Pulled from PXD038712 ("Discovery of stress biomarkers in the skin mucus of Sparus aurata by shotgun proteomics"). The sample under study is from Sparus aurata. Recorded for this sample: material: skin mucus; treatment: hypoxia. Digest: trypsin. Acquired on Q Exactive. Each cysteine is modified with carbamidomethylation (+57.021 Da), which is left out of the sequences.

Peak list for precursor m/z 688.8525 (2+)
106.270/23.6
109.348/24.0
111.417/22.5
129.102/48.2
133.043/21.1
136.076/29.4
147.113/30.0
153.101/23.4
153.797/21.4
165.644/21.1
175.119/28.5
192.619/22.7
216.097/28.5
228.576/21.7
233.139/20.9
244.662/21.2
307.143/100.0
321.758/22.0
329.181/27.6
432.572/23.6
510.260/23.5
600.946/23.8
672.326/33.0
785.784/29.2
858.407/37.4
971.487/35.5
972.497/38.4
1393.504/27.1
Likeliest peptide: RVTGEEWLVCK
Chance of being right: 99%
Modifications: only the fixed ones
Chemical formula: C60H97N17O18S
Mass error: -1.0 ppm
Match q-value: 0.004
Protein's organism: Sparus aurata
Neutral mass: 1375.690 Da
Peak labels:
y2 307.143
y1-H2O 129.102
b8 13C 972.497
b7 858.407
b8 971.487
b6 672.326
y1 147.113
Imm-C(cam) 133.043